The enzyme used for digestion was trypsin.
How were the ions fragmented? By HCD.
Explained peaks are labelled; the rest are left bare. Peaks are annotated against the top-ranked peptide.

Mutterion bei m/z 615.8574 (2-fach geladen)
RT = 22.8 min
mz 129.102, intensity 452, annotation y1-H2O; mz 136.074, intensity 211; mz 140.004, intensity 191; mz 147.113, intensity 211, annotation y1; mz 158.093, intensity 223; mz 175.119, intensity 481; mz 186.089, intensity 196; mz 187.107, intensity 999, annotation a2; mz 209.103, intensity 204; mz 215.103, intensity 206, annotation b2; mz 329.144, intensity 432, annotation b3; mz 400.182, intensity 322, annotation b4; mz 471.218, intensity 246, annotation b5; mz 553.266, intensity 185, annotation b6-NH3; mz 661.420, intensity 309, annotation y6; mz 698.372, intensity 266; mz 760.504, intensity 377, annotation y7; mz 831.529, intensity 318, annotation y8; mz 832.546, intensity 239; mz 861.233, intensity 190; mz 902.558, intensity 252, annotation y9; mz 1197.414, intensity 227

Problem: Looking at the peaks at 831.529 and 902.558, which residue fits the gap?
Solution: They sit 71.029 apart, and that matches alanine (A) (residue mass 71.037).

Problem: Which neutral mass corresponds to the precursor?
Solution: 1229.700 Da, i.e. (m/z − 1.00728) × 2.

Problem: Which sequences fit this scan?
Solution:
  DVNAAVATIKTK, 0.99